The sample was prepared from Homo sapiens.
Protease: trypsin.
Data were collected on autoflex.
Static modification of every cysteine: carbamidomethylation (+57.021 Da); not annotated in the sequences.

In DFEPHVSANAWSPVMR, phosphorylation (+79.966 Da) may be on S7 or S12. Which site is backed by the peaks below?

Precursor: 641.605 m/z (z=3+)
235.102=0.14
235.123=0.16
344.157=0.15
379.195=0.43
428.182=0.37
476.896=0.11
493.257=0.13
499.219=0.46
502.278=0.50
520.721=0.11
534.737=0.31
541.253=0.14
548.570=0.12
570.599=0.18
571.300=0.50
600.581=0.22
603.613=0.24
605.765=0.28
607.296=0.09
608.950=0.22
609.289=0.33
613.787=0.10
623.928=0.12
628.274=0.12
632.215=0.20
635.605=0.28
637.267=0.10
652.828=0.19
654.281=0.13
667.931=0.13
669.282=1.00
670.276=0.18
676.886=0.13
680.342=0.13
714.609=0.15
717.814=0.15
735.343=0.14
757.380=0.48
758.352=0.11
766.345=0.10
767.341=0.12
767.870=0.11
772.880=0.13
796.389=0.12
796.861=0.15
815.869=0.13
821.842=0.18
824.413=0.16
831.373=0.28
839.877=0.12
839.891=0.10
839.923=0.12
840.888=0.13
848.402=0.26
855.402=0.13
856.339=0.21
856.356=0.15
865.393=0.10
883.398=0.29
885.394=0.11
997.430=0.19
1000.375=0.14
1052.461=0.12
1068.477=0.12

The site of modification is S12; the peptide is DFEPHVSANAWS(ph)PVMR. S12 accounts for y6 2+ at 428.182, b9 2+ at 499.219 and y5 at 669.282, which S7 cannot do.

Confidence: high, 99%
Fragment ions: internal SANA 344.157, y6-H3PO4 2+ 379.195, y6 2+ 428.182, b9 2+ 499.219, y4 502.278, y8 2+ 520.721, b10 2+ 534.737, y5-H3PO4 571.300, precursor-H3PO4 3+ 608.950, precursor-H3PO4 3+ isotope 609.289, precursor-H2O 3+ 635.605, y5 669.282, y12 2+ 717.814, y6-H3PO4 757.380, y13 2+ 766.345, y15-H3PO4 2+ 855.402, b8-H2O 865.393, b8 883.398, b9 997.430, b10 1068.477